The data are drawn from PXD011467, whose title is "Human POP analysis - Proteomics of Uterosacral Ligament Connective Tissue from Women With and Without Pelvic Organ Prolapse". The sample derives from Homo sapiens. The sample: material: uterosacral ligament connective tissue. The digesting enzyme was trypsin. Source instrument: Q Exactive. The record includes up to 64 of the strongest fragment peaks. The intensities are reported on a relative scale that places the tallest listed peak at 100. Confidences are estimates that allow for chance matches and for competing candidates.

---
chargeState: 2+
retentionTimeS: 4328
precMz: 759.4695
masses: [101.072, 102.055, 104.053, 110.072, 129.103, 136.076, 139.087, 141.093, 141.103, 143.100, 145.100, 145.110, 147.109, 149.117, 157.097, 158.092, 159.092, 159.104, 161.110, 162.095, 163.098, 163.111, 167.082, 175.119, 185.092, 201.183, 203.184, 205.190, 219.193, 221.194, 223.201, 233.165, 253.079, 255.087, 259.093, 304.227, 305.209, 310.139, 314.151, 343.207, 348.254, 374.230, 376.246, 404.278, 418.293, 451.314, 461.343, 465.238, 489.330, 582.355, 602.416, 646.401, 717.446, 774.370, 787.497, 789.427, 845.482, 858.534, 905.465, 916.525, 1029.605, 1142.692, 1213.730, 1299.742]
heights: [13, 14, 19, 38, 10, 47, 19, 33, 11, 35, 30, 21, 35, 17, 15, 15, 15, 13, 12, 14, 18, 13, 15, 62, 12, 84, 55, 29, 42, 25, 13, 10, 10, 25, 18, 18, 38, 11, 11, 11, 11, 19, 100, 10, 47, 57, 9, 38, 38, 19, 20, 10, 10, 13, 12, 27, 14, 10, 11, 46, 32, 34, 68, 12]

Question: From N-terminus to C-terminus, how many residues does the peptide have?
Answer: Its length is 12 residues.

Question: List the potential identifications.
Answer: [+304.2054]-ALLANALTSALR (high)

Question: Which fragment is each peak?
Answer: 376.246 is b1, 175.119 is y1, 916.525 is y9, 489.330 is b2, 1142.692 is y11, 1029.605 is y10, 602.416 is b3, 158.092 is y1-NH3, 845.482 is y8, 787.497 is b5, 348.254 is a1, 858.534 is b6, 461.343 is a2

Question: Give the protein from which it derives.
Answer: Transmembrane protein 33 (TMEM33, P57088), residues 58 to 69.

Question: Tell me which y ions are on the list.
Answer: y1, y8, y9, y10 and y11.